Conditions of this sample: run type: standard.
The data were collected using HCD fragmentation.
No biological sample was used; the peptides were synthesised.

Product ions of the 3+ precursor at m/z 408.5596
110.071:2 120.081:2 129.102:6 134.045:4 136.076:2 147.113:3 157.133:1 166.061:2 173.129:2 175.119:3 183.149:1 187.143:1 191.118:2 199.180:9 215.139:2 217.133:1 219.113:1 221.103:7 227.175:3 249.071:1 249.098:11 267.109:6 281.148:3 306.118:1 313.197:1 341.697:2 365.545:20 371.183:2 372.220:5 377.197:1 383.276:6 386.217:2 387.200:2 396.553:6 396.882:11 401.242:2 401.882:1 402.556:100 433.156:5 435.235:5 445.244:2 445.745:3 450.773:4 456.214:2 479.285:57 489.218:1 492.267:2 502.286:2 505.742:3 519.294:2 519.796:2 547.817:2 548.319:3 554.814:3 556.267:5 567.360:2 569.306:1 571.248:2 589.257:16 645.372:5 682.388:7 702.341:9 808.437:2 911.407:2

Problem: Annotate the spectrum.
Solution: 402.556 parent-H2O+++; 479.285 y8++; 365.545 y9+++; 249.098 b2-H2O+; 267.109 b2+; 645.372 y5+; 435.235 y3+; 450.773 y7++; 175.119 y1+; 281.148 b5-H2O++; 548.319 y4+; 401.242 y6++; 386.217 b7-H2O++; 547.817 y9++; 110.071 imm. H; 136.076 imm. Y; 313.197 int. GVR; 306.118 b3-H2O+

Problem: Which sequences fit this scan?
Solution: EHGVRPLPYR
ID confidence: 99%